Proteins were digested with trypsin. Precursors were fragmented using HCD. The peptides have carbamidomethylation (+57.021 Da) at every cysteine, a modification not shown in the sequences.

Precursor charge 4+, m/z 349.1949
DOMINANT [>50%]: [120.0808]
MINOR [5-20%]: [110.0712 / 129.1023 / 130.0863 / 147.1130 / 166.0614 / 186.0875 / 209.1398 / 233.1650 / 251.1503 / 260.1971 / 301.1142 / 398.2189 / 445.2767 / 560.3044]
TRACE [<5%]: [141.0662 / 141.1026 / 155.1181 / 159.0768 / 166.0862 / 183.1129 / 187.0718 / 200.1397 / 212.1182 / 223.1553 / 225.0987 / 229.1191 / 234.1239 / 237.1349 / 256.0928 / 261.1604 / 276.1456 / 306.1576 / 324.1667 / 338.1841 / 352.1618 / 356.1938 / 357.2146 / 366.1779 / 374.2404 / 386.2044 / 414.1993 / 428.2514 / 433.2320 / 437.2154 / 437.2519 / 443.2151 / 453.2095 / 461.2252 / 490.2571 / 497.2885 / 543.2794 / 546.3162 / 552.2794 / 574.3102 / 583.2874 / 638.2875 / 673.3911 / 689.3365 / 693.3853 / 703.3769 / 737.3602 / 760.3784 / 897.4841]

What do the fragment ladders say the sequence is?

The neutral mass of the precursor (m/z 349.1949, 4+) is 1392.750 Da.

y-ion series, C-terminus onward, starting at 19.018 (water plus a proton):
y1 147.1130: +128.0952 = K
y2 260.1971: +113.0841 = L/I
y3 374.2404: +114.0433 = N
y4 445.2767: +71.0363 = A
y5 560.3044: +115.0277 = a mass that would fit D
y6 673.3911: +113.0867 = L/I
y8 897.4841: +224.0930 = possibly H + S
Last y -> MH+ (whole peptide): 496.27 = unidentified residues

The b series goes from the N-terminus, and its starting value is a proton (1.007):
b2 261.1604: +260.1531 = possibly F + L/I
b3 398.2189: +137.0585 = H
b4 497.2885: +99.0696 = V

So far the sequence reads <gap 260.1531>HV<gap 224.0930>L<gap 115.0277>ANLK, with masses in place of the unread parts. Mass does not tell L from I, so L stands for either.

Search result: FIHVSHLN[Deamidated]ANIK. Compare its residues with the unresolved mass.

Gap 260.1531 -> FI (260.152)
Gap 224.0930 -> SH (224.091)
Gap 115.0277 -> N[Deamidated] (115.027)
Its calculated mass is 1392.751 Da, and the precursor gives 1392.750.

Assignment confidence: 99%
Peak labels: 120.0808 imm F, 129.1023 y1-H2O, 110.0712 imm H, 130.0863 y1-NH3, 147.1130 y1, 233.1650 a2, 445.2767 y4, 251.1503 int. IH, 560.3044 y5, 209.1398 int. HV-CO, 398.2189 b3, 260.1971 y2, 186.0875 int. AN, 301.1142 int. N[Deamidated]AN, 237.1349 int. HV, 225.0987 int. SH, 324.1667 int. HVS, 461.2252 int. HVSH, 223.1553 int. IH-CO, 453.2095 int. SHLN[Deamidated], 673.3911 y6, 159.0768 int. N[Deamidated]A-CO, 306.1576 int. HVS-H2O, 374.2404 y3, 357.2146 y3-NH3, 414.1993 int. LN[Deamidated]AN, 338.1841 int. SHL, 897.4841 y8, 543.2794 y5-NH3, 428.2514 y4-NH3, 437.2519 int. IHVS, 187.0718 int. N[Deamidated]A, 497.2885 b4, 261.1604 b2, 366.1779 int. HLN[Deamidated], 229.1191 int. LN[Deamidated], 437.2154 int. HLN[Deamidated]A